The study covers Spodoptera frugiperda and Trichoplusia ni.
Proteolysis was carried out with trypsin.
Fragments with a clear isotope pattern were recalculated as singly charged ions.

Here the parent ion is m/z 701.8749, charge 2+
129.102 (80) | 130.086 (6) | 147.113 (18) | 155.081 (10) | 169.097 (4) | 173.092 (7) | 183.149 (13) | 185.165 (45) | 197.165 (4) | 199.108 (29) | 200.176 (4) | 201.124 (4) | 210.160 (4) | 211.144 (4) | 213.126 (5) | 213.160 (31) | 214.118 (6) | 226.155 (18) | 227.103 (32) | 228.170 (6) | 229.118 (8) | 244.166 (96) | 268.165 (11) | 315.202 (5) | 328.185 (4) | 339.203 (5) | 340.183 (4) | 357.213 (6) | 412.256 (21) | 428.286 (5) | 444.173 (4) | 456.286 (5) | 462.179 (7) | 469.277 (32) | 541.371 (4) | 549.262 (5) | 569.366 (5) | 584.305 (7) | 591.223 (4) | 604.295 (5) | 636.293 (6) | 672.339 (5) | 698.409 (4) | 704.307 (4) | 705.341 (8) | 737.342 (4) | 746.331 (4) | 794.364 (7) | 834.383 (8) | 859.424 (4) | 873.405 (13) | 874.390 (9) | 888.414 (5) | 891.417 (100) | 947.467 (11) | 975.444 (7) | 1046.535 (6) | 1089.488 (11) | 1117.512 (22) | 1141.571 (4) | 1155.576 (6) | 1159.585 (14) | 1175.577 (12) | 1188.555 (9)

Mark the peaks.
y1 +K (147.113); y2 +P (244.166); y6 (604.295); y7 +T (705.341); y8 +E (834.383); y9 +L (947.467); y10 +V (1046.535); y11 +E (1175.577); b2 +KV (228.170); b3 +E (357.213); b4 +V (456.286); b5 +L (569.366); b6 +E (698.409); b11 (1159.585); y1-H2O (129.102); y1-NH3 (130.086); y2-H2O (226.155); b2-H2O (210.160); b2-NH3 (211.144); b3-H2O (339.203); b3-NH3 (340.183); b11-H2O (1141.571); a2 (200.176); a4 (428.286); a5 (541.371); int. VEV (328.185)

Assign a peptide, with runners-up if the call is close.
KVEVLETGTSDPK (firm, 99%)

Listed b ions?
b2, b3, b4, b5, b6 and b11.

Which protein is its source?
Uncharacterized protein LOC118278690 isoform X1 (LOC118278690, A0A9R0E6L3, Spodoptera frugiperda), residues 425 to 437; it is shared, with other genes numbering 3.

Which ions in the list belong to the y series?
y1, y2, y6, y7, y8, y9, y10 and y11.

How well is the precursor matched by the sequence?
The calculated value is m/z 701.8748, and the resulting error is +0.1 ppm.